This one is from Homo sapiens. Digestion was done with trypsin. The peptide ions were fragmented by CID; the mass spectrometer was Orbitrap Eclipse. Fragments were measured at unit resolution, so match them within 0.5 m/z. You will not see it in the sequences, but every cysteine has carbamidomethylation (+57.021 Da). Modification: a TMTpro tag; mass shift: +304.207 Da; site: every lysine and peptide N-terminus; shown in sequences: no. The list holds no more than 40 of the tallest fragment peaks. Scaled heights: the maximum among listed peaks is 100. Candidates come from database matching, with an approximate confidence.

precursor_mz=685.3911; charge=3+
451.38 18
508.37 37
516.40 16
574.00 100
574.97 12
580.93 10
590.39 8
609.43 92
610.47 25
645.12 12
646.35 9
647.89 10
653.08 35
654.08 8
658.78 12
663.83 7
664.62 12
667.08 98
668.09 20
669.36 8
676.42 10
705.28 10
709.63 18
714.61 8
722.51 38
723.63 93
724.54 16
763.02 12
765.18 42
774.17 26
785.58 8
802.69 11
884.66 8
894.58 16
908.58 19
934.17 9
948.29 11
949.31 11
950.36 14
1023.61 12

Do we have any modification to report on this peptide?
No modifications to list.

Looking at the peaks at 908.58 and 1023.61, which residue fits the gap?
The gap is 115.03, which matches aspartate (D), residue mass 115.03.

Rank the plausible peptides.
LVETFHDWITGK
P(correct): 99%

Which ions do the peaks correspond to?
{"451.38": "y1 +K", "508.37": "y2 +G", "609.43": "y3 +T", "722.51": "y4 +I", "908.58": "y5 +W", "1023.61": "y6 +D", "580.93": "y7^2 +H", "894.58": "b5", "516.40": "b6^2 +H", "574.00": "b7^2 +D", "667.08": "b8^2 +W", "723.63": "b9^2 +I", "774.17": "b10^2 +T", "802.69": "b11^2 +G", "714.61": "b9-H2O^2", "765.18": "b10-H2O^2", "610.47": "y3+i"}

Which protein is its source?
Dihydropteridine reductase (QDPR, P09417), residues 208 to 219.

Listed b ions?
b5, b6, b7, b8, b9, b10 and b11.

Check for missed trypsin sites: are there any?
None present.